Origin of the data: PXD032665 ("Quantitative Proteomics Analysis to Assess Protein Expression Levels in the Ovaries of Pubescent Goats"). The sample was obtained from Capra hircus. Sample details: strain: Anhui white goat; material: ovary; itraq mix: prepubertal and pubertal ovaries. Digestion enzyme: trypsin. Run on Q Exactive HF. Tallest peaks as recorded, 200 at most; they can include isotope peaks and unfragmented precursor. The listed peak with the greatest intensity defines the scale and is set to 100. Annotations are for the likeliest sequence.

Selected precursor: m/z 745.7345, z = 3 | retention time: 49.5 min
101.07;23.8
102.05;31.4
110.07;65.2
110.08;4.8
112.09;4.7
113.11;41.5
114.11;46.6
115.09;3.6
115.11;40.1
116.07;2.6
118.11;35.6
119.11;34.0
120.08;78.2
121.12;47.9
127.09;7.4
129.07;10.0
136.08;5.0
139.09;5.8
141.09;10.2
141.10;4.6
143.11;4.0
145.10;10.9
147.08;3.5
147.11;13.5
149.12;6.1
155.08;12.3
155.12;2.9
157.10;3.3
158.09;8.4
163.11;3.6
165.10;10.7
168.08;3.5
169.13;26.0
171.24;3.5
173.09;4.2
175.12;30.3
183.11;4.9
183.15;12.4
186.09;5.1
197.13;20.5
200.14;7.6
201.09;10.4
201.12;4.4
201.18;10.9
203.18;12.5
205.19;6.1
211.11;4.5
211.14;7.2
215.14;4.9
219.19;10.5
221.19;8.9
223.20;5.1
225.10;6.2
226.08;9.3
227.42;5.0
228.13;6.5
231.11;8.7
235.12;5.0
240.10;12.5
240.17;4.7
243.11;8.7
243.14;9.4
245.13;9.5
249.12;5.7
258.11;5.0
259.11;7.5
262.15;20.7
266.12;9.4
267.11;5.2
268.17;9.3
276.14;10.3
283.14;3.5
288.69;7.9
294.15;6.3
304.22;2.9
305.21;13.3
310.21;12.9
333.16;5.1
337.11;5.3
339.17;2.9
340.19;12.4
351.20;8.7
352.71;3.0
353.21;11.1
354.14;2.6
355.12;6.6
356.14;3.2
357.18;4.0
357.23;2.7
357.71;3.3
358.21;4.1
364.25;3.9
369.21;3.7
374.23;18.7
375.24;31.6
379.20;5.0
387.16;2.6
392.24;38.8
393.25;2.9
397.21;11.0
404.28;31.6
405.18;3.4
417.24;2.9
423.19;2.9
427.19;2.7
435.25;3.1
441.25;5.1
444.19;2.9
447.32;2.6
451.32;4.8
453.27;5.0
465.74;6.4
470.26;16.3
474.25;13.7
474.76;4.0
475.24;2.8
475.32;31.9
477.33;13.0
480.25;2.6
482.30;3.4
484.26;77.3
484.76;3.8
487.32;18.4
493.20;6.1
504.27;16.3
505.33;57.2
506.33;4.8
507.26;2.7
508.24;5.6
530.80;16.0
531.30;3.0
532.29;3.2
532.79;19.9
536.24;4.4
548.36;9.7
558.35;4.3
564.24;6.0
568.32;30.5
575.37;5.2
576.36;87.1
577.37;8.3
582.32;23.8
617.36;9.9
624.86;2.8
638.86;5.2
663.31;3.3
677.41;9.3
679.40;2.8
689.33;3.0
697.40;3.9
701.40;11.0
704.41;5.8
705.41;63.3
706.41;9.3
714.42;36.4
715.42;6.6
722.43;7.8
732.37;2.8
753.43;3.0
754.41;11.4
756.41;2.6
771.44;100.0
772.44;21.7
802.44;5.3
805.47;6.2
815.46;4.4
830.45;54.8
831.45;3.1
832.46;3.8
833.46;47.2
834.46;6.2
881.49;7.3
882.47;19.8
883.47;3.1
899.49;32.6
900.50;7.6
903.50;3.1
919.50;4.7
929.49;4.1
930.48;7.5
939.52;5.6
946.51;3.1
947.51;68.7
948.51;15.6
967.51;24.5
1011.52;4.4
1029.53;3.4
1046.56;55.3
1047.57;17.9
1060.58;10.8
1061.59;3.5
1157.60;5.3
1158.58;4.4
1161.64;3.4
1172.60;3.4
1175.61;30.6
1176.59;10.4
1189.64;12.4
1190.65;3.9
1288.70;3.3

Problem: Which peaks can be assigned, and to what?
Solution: y1 +R = 175.12; y2 +S = 262.15; y3 +I = 375.24; y4 +E = 504.27; y5 +L = 617.36; y6 +P = 714.42; y6²⁺ = 357.71; y7 +G = 771.44; y8 +Q = 899.49; y9 +F = 1046.56; y10 +E = 1175.61; y11 +L = 1288.70; b1 +[iTRAQ8plex]-S = 392.24; b2 +L = 505.33; b3 +A = 576.36; b4 +E = 705.41; b5 +Q = 833.46; b6 +N = 947.51; b7 +L = 1060.58; b8 +E = 1189.64; y1-NH3 = 158.09; y2-NH3 = 245.13; y3-H2O = 357.23; y3-NH3 = 358.21; y6-NH3 = 697.40; y7-H2O = 753.43; y7-NH3 = 754.41; y8-H2O = 881.49; y8-NH3 = 882.47; y9-NH3 = 1029.53; y10-H2O = 1157.60; y10-NH3 = 1158.58; b2-H2O = 487.32; b3-H2O = 558.35; b5-H2O = 815.46; b6-H2O = 929.49; b6-NH3 = 930.48; b8-NH3 = 1172.60; a1 = 364.25; a2 = 477.33; a3 = 548.36; a4 = 677.41; a5 = 805.47; a8 = 1161.64; int. GP-CO = 127.09; int. GP = 155.08; int. AE-CO = 173.09; int. PL-CO = 183.15; int. QG = 186.09; int. NL-CO = 200.14; int. AE = 201.09; int. IS = 201.12; int. PL = 211.14; int. LE-CO = 215.14; int. NL = 228.13; int. EQ-H2O = 240.10; int. QN = 243.11; int. LE = 243.14; int. EQ = 258.11; int. GPL = 268.17; int. FQ = 276.14; int. QGP = 283.14; int. FQG = 333.16; int. NLE-H2O = 339.17; int. PLE = 340.19; int. NLE = 357.18; int. EFQ-H2O = 387.16; int. GPLE = 397.21; int. EFQ = 405.18; int. PLEI = 453.27; Imm-Q = 101.07; Imm-E = 102.05; Imm-R-NH3 = 112.09; reporter = 113.11; reporter = 114.11; reporter = 115.11; reporter = 118.11; reporter = 119.11; reporter = 121.12; b2 isotope = 506.33; b3 isotope = 577.37; b4 isotope = 706.41; y6 isotope = 715.42; y7 isotope = 772.44; b5 isotope = 834.46; y8-NH3 isotope = 883.47; y8 isotope = 900.50; b6 isotope = 948.51; y9 isotope = 1047.57; b7 isotope = 1061.59; b8 isotope = 1190.65

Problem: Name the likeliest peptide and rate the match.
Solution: [iTRAQ8plex]-SLAEQNLEFQGPLEISR - secure, 99%

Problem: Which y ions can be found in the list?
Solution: y1, y2, y3, y4, y5, y6, y7, y8, y9, y10 and y11.

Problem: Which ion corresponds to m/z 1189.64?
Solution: That's b8 at m/z 1189.64, in other words the first 8 residues (SLAEQNLE), charge 1+.